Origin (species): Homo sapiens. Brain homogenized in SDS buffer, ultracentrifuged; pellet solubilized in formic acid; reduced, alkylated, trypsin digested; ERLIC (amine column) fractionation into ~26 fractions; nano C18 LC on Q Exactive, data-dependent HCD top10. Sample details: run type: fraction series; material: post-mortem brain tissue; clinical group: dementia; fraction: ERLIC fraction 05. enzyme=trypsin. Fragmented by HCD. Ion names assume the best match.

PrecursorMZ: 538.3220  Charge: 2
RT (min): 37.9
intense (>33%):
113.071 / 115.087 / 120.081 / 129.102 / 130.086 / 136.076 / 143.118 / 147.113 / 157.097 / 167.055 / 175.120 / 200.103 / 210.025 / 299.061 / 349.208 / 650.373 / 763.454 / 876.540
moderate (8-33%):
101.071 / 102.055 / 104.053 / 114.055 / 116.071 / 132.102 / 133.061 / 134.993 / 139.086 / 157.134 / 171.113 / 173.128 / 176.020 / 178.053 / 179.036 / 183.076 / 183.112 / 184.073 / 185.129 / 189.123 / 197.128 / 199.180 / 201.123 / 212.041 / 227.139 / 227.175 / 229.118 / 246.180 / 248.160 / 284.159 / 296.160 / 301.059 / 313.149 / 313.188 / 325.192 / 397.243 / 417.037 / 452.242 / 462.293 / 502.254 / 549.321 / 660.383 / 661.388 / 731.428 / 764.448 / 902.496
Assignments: 147.113 y1 +K; 248.160 y2 +T; 349.208 y3 +T; 462.293 y4 +I; 549.321 y5 +S; 650.373 y6 +T; 763.454 y7 +L; 876.540 y8 +L; 129.102 y1-H2O; 130.086 y1-NH3
Rank 1: [+43.0058]-RLLTSITTK (fairly high)
Mods: carbamylation on the N-terminus
Calculated mass: 1074.6397 Da
Precursor error: -9.5 ppm
Explained intensity: 23%
From protein: Anillin (ANLN, Q9NQW6)
Position in protein: 909-917
Species: Homo sapiens
Neutral mass: 1074.629 Da
Residues the ladder does not order: none